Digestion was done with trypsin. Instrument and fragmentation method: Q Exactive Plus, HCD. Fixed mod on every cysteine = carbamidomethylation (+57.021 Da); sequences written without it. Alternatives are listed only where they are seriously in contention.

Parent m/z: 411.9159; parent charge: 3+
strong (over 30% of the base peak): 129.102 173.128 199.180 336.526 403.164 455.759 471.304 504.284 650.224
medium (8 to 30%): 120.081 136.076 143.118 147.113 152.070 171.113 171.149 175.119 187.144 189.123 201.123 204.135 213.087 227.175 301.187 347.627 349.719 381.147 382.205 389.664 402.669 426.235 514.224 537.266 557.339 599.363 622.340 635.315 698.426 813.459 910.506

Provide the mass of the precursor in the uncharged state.
The neutral mass is 1232.726 Da, from (m/z − 1.00728) × 3.

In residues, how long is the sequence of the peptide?
Length: 11 residues.

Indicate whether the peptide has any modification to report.
None.

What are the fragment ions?
* 175.119 = y1 +R
* 471.304 = y4 +PAK
* 599.363 = y5 +Q
* 698.426 = y6 +V
* 349.719 = y6++
* 813.459 = y7 +D
* 910.506 = y8 +P
* 455.759 = y8++
* 504.284 = y9++ +P
* 336.526 = y9+++
* 227.175 = b2 +LL
* 199.180 = a2
* 213.087 = int(PD)
* 537.266 = int(PPDVQ)

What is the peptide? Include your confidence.
LLPPDVQPAKR, 99%